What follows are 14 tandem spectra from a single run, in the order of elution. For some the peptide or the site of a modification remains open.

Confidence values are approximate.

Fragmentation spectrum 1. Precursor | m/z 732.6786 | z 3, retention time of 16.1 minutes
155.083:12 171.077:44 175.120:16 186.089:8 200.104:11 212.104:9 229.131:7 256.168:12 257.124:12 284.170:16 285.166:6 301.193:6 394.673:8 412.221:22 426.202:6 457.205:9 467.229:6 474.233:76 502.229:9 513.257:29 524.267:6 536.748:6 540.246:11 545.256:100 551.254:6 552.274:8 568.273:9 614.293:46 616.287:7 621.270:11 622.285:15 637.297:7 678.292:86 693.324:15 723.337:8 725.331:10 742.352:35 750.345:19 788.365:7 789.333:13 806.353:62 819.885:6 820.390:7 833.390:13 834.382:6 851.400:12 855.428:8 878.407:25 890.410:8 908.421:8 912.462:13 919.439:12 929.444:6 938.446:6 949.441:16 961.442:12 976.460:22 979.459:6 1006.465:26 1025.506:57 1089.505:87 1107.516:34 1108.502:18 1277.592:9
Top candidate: GAAGP(ox)P(ox)GPP(ox)GAAGTP(ox)GLQGM(ox)P(ox)GER
Est. probability: 55%
Alternatives: GAAGPP(ox)GP(ox)P(ox)GAAGTP(ox)GLQGM(ox)P(ox)GER (prob. 15%)
Observed mass: 2195.014 Da
Assignments under the best match: 155.083 is int(GP) | 171.077 is int(GP(ox)) | 175.120 is y1 | 186.089 is int(QG) | 200.104 is b3 | 229.131 is a4 | 257.124 is b4 | 394.673 is y7-18^2+ | 412.221 is int(P(ox)GLQ) | 457.205 is y4-17 | 467.229 is int(PP(ox)GAAG) | 474.233 is y4 | 513.257 is y10-64^2+ | 536.748 is y10-17^2+ | 540.246 is b7 | 545.256 is y10^2+ | 614.293 is y6-64 | 621.270 is y5 | 637.297 is b8 | 678.292 is y6 | 742.352 is y7-64 | 750.345 is b9 | 806.353 is y7 | 819.885 is y17-18^2+ | 820.390 is y17-18^2+ 13C | 878.407 is b11 | 912.462 is y9-64 | 919.439 is y8 | 949.441 is b12 | 961.442 is y20-18^2+ | 976.460 is y9 | 1006.465 is b13 | 1025.506 is y10-64 | 1089.505 is y10 | 1107.516 is b14 | 1277.592 is b16

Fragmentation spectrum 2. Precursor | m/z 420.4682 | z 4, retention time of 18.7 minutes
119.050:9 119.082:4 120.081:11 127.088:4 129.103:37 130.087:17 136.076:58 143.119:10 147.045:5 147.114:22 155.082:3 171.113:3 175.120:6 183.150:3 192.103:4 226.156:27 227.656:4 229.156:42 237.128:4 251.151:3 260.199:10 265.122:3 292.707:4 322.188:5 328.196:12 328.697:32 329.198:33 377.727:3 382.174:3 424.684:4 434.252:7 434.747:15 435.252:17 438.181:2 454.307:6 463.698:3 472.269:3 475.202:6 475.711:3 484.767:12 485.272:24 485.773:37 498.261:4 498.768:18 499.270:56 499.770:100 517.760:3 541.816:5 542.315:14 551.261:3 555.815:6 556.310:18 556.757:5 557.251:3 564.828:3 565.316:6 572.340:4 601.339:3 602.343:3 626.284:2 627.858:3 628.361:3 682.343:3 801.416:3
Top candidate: YTC(cam)HVQHEGLPKPL
Est. probability: 30%
Alternatives: none
Observed mass: 1677.844 Da
Assignments: 136.076 is imm(Y) | 227.656 is y4^2+ | 229.156 is y2 | 237.128 is a2 | 265.122 is b2 | 454.307 is y4 | 463.698 is b7^2+ | 627.858 is y11^2+ | 628.361 is y11^2+ 13C

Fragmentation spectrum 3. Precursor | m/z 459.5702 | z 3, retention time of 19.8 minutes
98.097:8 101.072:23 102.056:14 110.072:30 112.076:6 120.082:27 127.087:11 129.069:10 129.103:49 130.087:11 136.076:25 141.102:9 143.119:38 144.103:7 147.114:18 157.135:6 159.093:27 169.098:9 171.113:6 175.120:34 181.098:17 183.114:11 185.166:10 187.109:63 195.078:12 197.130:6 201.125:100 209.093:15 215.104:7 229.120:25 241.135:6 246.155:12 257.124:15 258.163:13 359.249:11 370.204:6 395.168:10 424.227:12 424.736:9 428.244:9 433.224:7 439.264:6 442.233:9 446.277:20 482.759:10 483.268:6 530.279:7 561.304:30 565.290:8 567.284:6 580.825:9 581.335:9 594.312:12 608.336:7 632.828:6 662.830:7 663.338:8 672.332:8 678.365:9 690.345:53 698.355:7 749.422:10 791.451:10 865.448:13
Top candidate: EPWVEQDK(me)FGK
Est. probability: 30%
Alternatives: EPWVEQD(me)KFGK (prob. 10%)
Observed mass: 1375.689 Da
Assignments under the best match: 101.072 is imm(Q) | 102.056 is a1 | 120.082 is imm(F) | 129.103 is y1-18 | 130.087 is y1-17 | 147.114 is y1 | 159.093 is imm(W) | 187.109 is y2-17 | 209.093 is b2-18 | 395.168 is b3-18 | 424.227 is y7-18^2+ | 433.224 is y7^2+ | 482.759 is y8^2+ | 567.284 is y9-17^2+ | 608.336 is y5 | 865.448 is y7

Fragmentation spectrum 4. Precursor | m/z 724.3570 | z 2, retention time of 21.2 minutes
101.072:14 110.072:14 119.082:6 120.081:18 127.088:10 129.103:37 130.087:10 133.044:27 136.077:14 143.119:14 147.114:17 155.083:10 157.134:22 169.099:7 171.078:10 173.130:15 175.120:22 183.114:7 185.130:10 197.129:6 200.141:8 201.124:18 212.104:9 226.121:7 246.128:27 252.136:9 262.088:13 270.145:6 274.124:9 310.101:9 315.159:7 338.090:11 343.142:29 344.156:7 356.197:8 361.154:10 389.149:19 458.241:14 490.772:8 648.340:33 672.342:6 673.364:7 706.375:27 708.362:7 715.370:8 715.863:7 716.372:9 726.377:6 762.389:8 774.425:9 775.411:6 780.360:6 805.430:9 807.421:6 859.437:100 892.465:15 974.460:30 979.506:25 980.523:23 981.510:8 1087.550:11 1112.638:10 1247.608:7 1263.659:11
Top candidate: VTC(cam)IDPNPNFE(me)K
Est. probability: 85%
Alternatives: none
Taxon: Homo sapiens
Observed mass: 1446.699 Da
Assignments: 120.081 is imm(F) | 129.103 is y1-18 | 130.087 is y1-17 | 133.044 is imm(C(cam)) | 147.114 is y1 | 173.130 is a2 | 183.114 is b2-18 | 201.124 is b2 | 343.142 is b3-18 | 361.154 is b3 | 389.149 is int(C(cam)ID) | 648.340 is y5 | 762.389 is y6 | 859.437 is y7 | 974.460 is y8 | 1087.550 is y9

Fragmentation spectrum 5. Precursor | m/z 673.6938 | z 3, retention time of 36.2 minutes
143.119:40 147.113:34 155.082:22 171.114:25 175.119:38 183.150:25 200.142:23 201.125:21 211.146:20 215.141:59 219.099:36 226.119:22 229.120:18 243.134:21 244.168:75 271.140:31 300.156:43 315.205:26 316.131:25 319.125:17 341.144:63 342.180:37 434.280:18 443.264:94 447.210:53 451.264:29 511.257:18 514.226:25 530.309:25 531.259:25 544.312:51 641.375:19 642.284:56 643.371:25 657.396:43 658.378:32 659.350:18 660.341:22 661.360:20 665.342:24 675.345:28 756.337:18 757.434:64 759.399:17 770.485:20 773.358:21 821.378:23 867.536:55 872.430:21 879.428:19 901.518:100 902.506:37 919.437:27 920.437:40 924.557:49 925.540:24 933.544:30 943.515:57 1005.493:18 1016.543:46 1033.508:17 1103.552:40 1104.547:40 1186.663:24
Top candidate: (cam)-VNAGDQPGADLGPLITPQAK
Est. probability: 75%
Alternatives: none
Observed mass: 2018.060 Da
Assignments: 147.113 is y1 | 200.142 is y2-18 | 201.125 is y2-17 | 226.119 is int(PGA) | 271.140 is b2 | 300.156 is int(ADL) | 342.180 is b3 | 443.264 is y4 | 511.257 is int(PGADLG) | 514.226 is b5 | 544.312 is y5 | 642.284 is b6 | 657.396 is y6 | 770.485 is y7 | 867.536 is y8 | 924.557 is y9

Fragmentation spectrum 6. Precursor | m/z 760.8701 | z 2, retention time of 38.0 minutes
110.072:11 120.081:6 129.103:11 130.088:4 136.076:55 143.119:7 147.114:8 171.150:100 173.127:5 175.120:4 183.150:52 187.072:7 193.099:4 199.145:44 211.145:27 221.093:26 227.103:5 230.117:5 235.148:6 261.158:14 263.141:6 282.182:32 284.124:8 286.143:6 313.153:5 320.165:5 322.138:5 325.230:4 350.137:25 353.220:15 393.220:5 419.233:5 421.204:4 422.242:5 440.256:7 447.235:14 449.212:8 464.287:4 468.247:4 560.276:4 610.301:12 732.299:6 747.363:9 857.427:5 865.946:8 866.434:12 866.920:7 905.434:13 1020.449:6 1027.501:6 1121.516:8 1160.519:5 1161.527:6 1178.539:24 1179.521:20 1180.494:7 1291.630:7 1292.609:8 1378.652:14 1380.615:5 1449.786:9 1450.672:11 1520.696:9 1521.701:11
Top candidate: AASLGTDGTHYWNK
Est. probability: 99%
Alternatives: none
Taxon: Homo sapiens
Observed mass: 1519.726 Da
Assignments: 110.072 is imm(H) | 129.103 is y1-18 | 130.088 is y1-17 | 136.076 is imm(Y) | 147.114 is y1 | 230.117 is b3 | 261.158 is y2 | 447.235 is y3 | 610.301 is y4 | 747.363 is y5 | 905.434 is y7 | 1020.449 is y8 | 1121.516 is y9 | 1160.519 is y10-18 | 1161.527 is y10-17 | 1178.539 is y10 | 1291.630 is y11 | 1378.652 is y12

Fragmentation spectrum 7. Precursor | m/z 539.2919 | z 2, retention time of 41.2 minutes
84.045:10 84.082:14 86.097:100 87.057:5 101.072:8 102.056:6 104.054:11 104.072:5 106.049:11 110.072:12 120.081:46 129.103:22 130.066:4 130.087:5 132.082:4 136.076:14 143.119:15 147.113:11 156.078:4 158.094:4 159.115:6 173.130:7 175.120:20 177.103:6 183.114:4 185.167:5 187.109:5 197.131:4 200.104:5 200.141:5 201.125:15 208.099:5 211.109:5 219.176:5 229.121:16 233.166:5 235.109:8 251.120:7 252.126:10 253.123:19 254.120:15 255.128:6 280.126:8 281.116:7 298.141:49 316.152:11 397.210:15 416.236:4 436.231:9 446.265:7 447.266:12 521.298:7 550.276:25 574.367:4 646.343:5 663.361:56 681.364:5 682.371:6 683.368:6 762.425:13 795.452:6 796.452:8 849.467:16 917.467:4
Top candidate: (fo)-TVSVLNGGFR
Est. probability: 85%
Alternatives: none
Taxon: Homo sapiens
Observed mass: 1076.569 Da
Assignments: 86.097 is imm(L/I) | 87.057 is imm(N) | 102.056 is a1 | 120.081 is imm(F) | 158.094 is y1-17 | 159.115 is int(VS-28) | 175.120 is y1 | 187.109 is int(VS) | 201.125 is a2 | 211.109 is b2-18 | 229.121 is b2 | 298.141 is b3-18 | 316.152 is b3 | 397.210 is b4-18 | 416.236 is y8-18^2+ | 436.231 is y4 | 550.276 is y5 | 646.343 is y6-17 | 663.361 is y6 | 681.364 is b7-18 | 762.425 is y7 | 849.467 is y8

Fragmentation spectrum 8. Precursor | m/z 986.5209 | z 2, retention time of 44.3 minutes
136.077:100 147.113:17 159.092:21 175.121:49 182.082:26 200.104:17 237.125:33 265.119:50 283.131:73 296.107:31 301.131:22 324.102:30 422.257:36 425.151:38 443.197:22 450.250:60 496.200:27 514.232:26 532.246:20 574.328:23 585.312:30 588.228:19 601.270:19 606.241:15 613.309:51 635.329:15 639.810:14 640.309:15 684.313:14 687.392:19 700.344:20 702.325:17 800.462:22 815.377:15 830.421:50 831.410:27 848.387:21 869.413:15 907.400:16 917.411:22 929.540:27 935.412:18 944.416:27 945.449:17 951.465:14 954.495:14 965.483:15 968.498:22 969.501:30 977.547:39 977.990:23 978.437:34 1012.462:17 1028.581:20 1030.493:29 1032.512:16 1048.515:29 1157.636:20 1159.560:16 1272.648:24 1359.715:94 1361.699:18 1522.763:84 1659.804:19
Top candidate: AGALHYSDEVEIIQGLTR
Est. probability: 99%
Alternatives: none
Taxon: Homo sapiens
Observed mass: 1971.027 Da
Assignments: 136.077 is imm(Y) | 175.121 is y1 | 200.104 is b3 | 450.250 is b5 | 574.328 is y5 | 585.312 is a6 | 613.309 is b6 | 700.344 is b7 | 815.377 is b8 | 830.421 is y14^2+ | 929.540 is y8 | 944.416 is b9 | 977.990 is precursor-17^2+ | 1157.636 is y10 | 1359.715 is y12 | 1522.763 is y13 | 1659.804 is y14

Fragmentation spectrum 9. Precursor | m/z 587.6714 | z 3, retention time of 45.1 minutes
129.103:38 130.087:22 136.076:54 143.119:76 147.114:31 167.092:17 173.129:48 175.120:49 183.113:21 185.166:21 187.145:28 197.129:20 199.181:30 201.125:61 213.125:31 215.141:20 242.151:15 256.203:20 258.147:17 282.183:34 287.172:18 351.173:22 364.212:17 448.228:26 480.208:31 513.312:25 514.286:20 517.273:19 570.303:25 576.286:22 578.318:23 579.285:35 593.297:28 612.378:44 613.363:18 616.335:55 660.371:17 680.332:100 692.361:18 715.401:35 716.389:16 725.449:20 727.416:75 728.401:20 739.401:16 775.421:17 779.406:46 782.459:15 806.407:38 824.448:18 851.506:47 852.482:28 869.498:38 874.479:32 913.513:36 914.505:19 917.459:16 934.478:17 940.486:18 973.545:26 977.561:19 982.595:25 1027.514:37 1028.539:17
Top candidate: EK(me)IQVLGSLVSLEM(ox)GK
Est. probability: 55%
Alternatives: E(me)KIQVLGSLVSLEM(ox)GK (prob. 20%)
Observed mass: 1759.992 Da
Assignments under the best match: 129.103 is y1-18 | 130.087 is y1-17 | 147.114 is y1 | 258.147 is int(LGS) | 287.172 is y3-64 | 351.173 is y3 | 480.208 is y4 | 513.312 is b4 | 593.297 is y5 | 612.378 is b5 | 616.335 is y12-17^2+ | 680.332 is y6 | 715.401 is y7-64 | 725.449 is b6 | 779.406 is y7 | 851.506 is b8-18 | 852.482 is b8-17 | 869.498 is b8 | 874.479 is y8-18 | 982.595 is b9

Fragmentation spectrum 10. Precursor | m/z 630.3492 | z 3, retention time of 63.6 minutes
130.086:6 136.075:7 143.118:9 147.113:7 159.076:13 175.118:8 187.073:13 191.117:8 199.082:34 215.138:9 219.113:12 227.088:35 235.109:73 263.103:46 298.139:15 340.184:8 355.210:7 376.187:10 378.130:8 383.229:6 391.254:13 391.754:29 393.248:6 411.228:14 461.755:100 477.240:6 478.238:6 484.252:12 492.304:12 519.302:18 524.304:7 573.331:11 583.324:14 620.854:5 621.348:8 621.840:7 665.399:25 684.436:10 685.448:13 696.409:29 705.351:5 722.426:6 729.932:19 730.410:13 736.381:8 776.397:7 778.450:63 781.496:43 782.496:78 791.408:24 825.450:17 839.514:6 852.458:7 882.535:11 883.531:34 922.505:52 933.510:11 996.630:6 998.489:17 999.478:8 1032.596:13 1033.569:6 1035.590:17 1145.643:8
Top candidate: DAFPEAIIVK(me)PSDIFGR
Est. probability: 90%
Alternatives: none
Taxon: Homo sapiens
Observed mass: 1888.026 Da
Assignments: 159.076 is a2 | 175.118 is y1 | 187.073 is b2 | 519.302 is y14^3+ | 573.331 is y10^2+ | 665.399 is y12^2+ | 729.932 is y13^2+ | 778.450 is y14^2+ | 791.408 is y7 | 933.510 is y8 | 1032.596 is y9

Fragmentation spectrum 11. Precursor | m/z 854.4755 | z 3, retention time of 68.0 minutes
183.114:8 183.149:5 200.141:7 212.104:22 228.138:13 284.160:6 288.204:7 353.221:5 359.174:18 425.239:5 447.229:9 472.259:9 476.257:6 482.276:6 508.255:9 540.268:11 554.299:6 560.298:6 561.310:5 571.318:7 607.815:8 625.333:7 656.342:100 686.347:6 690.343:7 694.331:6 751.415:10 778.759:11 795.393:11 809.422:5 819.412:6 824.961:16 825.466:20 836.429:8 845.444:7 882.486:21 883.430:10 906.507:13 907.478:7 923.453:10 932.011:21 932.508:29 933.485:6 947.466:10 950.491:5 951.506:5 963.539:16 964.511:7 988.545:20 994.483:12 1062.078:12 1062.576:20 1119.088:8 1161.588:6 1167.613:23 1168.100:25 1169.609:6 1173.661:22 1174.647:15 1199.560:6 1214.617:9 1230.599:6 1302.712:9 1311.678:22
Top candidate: LNPNFLVDFGK(me)EPLGPALAHELR
Est. probability: 85%
Alternatives: none
Taxon: Homo sapiens
Observed mass: 2560.405 Da
Assignments: 200.141 is a2 | 228.138 is b2 | 288.204 is y2 | 482.276 is y9^2+ | 554.299 is y4 | 571.318 is int(PNFLV) | 625.333 is y5 | 686.347 is b12-17^2+ | 751.415 is y14^2+ | 824.961 is y15^2+ | 825.466 is y15^2+ 13C | 882.486 is y16^2+ | 906.507 is y8 | 932.011 is y17^2+ | 932.508 is y17^2+ 13C | 963.539 is y9 | 988.545 is y18^2+ | 1062.078 is y19^2+ | 1062.576 is y19^2+ 13C | 1119.088 is y20^2+ | 1167.613 is y21^2+ | 1173.661 is y11 | 1302.712 is y12

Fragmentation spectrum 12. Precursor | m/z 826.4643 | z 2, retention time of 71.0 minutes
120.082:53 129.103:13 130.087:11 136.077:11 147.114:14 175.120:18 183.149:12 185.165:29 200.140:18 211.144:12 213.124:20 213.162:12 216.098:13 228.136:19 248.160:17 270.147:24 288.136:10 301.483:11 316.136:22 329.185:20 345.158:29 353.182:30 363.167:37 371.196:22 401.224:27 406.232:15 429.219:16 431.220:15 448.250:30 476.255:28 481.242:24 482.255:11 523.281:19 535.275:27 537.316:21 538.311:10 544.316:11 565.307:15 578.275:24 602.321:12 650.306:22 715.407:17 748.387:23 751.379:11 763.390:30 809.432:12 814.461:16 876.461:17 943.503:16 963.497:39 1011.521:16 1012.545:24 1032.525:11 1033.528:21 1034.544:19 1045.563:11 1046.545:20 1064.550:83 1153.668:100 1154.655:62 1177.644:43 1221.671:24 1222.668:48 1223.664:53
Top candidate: (fo)-LAGTQPLEVLEAVQR
Est. probability: 85%
Alternatives: none
Taxon: Homo sapiens
Observed mass: 1650.914 Da
Assignments: 175.120 is y1 | 213.124 is b2 | 270.147 is b3 | 353.182 is b4-18 | 371.196 is b4 | 481.242 is b5-18 | 602.321 is y5 | 715.407 is y6 | 1153.668 is y10

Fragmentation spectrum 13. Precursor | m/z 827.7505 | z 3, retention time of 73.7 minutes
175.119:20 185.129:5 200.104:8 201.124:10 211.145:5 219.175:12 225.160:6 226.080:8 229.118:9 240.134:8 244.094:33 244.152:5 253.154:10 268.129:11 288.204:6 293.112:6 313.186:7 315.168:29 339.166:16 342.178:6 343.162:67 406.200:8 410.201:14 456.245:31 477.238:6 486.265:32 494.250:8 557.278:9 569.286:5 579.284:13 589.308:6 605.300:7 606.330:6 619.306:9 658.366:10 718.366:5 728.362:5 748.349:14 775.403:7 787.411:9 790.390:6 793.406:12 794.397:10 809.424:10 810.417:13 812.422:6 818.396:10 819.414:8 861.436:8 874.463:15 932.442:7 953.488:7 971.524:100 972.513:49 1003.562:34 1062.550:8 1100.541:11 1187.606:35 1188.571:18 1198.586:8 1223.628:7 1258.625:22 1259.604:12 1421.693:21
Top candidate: (fo)-TNVLYELAQYASEPSEQELLR
Est. probability: 90%
Alternatives: none
Taxon: Homo sapiens
Observed mass: 2480.230 Da
Assignments: 175.119 is y1 | 185.129 is int(LA) | 200.104 is int(AQ) | 226.080 is b2-18 | 244.094 is b2 | 288.204 is y2 | 293.112 is int(YE) | 313.186 is int(LAQ) | 315.168 is a3 | 343.162 is b3 | 406.200 is int(LYE) | 456.245 is b4 | 477.238 is int(YELA) | 486.265 is y8^2+ | 619.306 is b5 | 748.349 is b6 | 861.436 is b7 | 874.463 is y7 | 971.524 is y8 | 1100.541 is y9 | 1187.606 is y10 | 1258.625 is y11 | 1421.693 is y12

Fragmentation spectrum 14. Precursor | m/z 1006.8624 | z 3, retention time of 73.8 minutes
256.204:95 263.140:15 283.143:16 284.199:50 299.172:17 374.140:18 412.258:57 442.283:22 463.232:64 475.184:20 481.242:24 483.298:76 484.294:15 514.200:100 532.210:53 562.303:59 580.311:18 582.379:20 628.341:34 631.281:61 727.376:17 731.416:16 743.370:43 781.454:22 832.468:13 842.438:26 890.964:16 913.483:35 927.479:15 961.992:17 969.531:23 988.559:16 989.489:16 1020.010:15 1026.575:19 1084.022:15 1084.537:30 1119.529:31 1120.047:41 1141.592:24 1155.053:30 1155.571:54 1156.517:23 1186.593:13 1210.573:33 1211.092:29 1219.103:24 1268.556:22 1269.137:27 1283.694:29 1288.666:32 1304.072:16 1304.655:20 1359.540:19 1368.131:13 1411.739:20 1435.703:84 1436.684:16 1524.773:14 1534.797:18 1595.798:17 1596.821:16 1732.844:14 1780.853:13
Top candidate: (cam)-ILQAVQAAEDAAGQALQQADHTWATVVR
Est. probability: 70%
Alternatives: none
Observed mass: 3017.565 Da
Assignments: 256.204 is a2 | 284.199 is b2 | 299.172 is int(QAV) | 412.258 is b3 | 483.298 is b4 | 731.416 is y6 | 781.454 is b7 | 832.468 is y7 | 890.964 is y16^2+ | 961.992 is y18^2+ | 969.531 is y8 | 1084.022 is y20^2+ | 1084.537 is y9 | 1119.529 is y21^2+ | 1155.053 is y22^2+ | 1155.571 is y10 | 1210.573 is y23-17^2+ | 1219.103 is y23^2+ | 1524.773 is y13 | 1595.798 is y14

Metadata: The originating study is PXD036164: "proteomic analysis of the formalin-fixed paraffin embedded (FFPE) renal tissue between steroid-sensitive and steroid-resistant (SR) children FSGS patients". The origin of the sample is Homo sapiens. FFPE sections deparaffinized (xylene, ethanol series), lysed/reduced/alkylated at 99°C, trypsin digested, C18 desalted; EASY-nLC 1200 C18 75 min gradient on Q Exactive HF-X, DDA, HCD. Digested with trypsin. Fragmentation technique: HCD.